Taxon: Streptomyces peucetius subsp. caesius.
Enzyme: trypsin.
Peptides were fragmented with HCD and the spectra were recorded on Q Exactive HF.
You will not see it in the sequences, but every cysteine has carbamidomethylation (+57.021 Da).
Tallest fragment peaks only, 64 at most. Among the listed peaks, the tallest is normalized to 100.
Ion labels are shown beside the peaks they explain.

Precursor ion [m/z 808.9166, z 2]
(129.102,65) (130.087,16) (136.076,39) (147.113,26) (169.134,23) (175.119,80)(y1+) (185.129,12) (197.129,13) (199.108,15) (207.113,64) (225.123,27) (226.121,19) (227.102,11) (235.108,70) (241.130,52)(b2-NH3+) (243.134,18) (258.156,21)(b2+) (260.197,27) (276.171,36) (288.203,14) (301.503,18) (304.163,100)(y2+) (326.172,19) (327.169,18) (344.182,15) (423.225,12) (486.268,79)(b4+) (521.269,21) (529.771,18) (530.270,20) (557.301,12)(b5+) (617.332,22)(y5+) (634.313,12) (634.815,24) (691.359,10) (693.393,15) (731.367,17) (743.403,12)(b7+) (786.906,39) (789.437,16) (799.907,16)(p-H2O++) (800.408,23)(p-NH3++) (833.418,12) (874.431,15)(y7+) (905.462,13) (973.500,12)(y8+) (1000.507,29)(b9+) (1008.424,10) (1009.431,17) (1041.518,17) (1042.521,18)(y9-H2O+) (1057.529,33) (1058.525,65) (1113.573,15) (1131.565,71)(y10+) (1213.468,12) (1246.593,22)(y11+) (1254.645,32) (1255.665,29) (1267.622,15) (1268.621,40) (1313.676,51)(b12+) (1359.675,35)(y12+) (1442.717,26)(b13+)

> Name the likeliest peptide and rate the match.
TRIDASVQELAEER (high, 99%)